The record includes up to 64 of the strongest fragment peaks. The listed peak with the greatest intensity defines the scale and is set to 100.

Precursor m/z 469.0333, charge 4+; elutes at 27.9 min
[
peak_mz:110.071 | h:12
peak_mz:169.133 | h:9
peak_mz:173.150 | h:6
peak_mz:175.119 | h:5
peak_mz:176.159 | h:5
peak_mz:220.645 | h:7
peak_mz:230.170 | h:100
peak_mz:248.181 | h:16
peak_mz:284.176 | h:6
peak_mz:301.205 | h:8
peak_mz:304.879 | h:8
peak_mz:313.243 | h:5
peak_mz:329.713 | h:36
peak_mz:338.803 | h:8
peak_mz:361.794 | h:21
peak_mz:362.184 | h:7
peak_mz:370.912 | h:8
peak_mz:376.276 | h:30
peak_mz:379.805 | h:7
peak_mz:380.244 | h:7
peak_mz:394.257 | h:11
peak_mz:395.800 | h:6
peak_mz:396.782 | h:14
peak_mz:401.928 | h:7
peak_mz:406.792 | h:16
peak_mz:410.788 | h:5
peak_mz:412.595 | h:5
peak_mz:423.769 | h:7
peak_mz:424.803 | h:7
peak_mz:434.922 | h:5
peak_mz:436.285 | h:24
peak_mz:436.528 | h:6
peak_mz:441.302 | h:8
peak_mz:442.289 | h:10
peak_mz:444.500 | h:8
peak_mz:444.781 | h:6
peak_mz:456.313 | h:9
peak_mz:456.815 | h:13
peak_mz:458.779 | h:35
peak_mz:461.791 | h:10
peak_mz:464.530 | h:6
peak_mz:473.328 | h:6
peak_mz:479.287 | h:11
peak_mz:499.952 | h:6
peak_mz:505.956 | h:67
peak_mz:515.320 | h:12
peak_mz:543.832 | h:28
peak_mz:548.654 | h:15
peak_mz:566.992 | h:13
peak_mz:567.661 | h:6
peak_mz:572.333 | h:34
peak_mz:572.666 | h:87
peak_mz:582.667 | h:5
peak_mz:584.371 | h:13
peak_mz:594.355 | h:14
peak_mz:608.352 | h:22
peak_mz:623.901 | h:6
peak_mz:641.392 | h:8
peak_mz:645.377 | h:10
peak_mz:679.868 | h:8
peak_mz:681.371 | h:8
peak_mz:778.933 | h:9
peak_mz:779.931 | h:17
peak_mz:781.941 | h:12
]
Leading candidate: [TMT6plex]-AK[TMT6plex]EELGEGS[Dehydrated]RK[TMT6plex]
Probability correct: 85%
Molecular formula: C73[13C]12H144N19[15N]3O24 | Calculated monoisotopic mass: 1872.1037 Da | Mass error: +0.2 ppm | Cleavages seen: 7 of 10 | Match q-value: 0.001 | Source protein: Trimeric intracellular cation channel type A (Tmem38a, Q3TMP8) | Organism: Mus musculus | Residues the ladder does not order: K2-E3, G8-R10
Annotated peaks: intact tag = 230.170, b1 = 301.205, y4++ = 329.713, y1 = 376.276, b3++ = 394.257, b4++ = 458.779, parent-H2O++++ = 464.530, y7++ = 479.287, b10+++ = 499.952, b5++ = 515.320, b6++ = 543.832, y3-NH3 = 584.371, b7++ = 608.352, y4-NH3 = 641.392

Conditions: Species: Mus musculus. Recorded for this sample: strain: C57BL/6J; material: quadriceps muscle; extract: TiO2 phosphopeptide enrichment (acetyl-lysine flow-through); sex: male; mixed groups: young, aged, aged + Corylin, pooled reference. Protease: trypsin. What were the spectra measured on? Orbitrap Fusion Lumos.